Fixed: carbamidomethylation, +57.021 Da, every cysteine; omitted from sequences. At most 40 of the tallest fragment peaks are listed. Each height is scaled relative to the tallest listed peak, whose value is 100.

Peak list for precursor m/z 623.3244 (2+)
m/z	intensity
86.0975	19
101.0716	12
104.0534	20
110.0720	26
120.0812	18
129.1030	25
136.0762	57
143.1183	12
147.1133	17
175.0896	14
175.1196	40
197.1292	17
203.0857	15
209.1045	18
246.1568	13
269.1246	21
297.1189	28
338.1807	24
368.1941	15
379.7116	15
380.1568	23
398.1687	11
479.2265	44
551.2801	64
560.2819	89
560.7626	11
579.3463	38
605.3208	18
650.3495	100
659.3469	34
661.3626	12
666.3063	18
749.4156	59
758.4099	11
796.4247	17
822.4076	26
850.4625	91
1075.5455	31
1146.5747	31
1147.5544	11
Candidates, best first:
- VAD[-18.0106]GATVVSTSTR (85%)
Modified residues: dehydration on D3
Chemical formula: C51H88N16O20
Calculated monoisotopic mass: 1244.6361 Da
Bond coverage: 7 of 12
Precursor neutral mass: 1244.634 Da
Annotated peaks: 175.1196: y1, 551.2801: y5, 650.3495: y6, 749.4156: y7, 850.4625: y8, 1075.5455: y11, 1146.5747: y12, 479.2265: b6-H2O, 143.1183: a2, 297.1189: internal AD[-18.0106]GA

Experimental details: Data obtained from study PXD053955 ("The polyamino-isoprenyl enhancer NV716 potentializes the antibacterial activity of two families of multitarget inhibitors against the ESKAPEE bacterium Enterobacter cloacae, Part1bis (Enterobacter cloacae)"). Material from Enterobacter cloacae was analysed. Sample details: strain: ATCC 23355; material: cell lysate; extract: streptavidin enrichment of click-labelled proteins. For digestion, trypsin was used. Spectra from Q Exactive Plus. Where isotope peaks gave a fragment's charge, it was converted to its singly charged m/z.